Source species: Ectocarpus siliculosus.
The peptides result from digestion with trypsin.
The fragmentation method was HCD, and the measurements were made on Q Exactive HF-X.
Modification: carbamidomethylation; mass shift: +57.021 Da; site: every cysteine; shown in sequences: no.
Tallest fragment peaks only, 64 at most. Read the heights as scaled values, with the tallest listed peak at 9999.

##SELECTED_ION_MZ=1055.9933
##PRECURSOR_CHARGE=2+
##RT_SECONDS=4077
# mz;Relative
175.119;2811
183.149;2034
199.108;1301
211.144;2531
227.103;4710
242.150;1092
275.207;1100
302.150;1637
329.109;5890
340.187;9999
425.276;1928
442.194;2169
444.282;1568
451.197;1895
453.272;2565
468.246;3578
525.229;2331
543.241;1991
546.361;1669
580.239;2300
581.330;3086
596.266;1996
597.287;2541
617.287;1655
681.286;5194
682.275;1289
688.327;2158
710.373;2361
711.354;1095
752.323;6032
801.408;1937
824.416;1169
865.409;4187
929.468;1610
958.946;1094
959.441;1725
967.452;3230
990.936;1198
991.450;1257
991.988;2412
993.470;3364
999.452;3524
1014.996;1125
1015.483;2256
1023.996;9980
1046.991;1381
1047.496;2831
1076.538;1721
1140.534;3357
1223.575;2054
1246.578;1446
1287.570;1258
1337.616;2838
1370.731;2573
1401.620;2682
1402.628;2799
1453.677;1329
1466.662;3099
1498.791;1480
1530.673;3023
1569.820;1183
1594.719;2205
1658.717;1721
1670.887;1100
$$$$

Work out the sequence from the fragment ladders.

The precursor has m/z 1055.9933 and charge 2+, which gives a neutral mass of 2109.972 Da.

y series from the C-terminal end, starting value H2O + H+ (19.018):
y1 175.119: +156.101 = R
y3 451.197: +276.078 = possibly E + M(+15.99) (order not shown)
y4 580.239: +129.042 = E
y5 681.286: +101.047 = T
y6 752.323: +71.037 = A
y7 865.409: +113.086 = L/I
y8 993.470: +128.061 = Q
y9 1140.534: +147.064 = F
y10 1287.570: +147.036 = M(+15.99)
y11 1401.620: +114.050 = N
y13 1658.717: +257.097 = possibly A + W, or C(+57.02) + P, or E + Q (order not shown)
Gap from the last y ion to MH+: 452.26 = a gap that this step does not resolve

With a proton (1.007) as the starting point, the b ladder from the N-terminus reads:
b2 211.144: +210.137 = possibly L/I + P (order not shown)
b3 340.187: +129.043 = E
b4 453.272: +113.085 = L/I
b5 581.330: +128.058 = Q
b6 710.373: +129.043 = E
b7 824.416: +114.043 = N
b? 1246.578: +422.162 = a gap that this step does not resolve

From these steps alone: (210.137 Da)ELQENM(+15.99)FQLATE(276.078 Da)R. L is written for L/I.

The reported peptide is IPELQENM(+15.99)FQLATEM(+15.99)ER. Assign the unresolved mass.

IP weighs 210.137, for the gap of 210.137.
M(+15.99)E weighs 276.078, for the gap of 276.078.
Peptide mass: 2109.971 Da (calculated).

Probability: 99%
Peaks accounted for:
- 340.187: b3
- 1023.996: precursor-CH4SO^2+
- 752.323: y6
- 681.286: y5
- 227.103: internal PE
- 865.409: y7
- 468.246: internal PELQ
- 999.452: y16^2+
- 993.470: y8
- 1140.534: y9
- 967.452: y16-CH4SO^2+
- 1466.662: y12-CH4SO
- 581.330: b5
- 1337.616: y11-CH4SO
- 1047.496: precursor-H2O^2+ M+1
- 175.119: y1
- 1402.628: y11 M+1
- 1401.620: y11
- 453.272: b4
- 597.287: internal PELQE
- 211.144: b2
- 710.373: b6
- 580.239: y4
- 1594.719: y13-CH4SO
- 688.327: y6-CH4SO
- 1223.575: y10-CH4SO
- 183.149: a2
- 801.408: y7-CH4SO
- 425.276: a4
- 451.197: y3
- 1076.538: y9-CH4SO
- 1658.717: y13
- 617.287: y5-CH4SO
- 929.468: y8-CH4SO
- 1246.578: b10
- 1046.991: precursor-H2O^2+
- 199.108: internal PE-CO
- 1287.570: y10
- 990.936: y16-NH3^2+
- 824.416: b7
- 242.150: internal LQ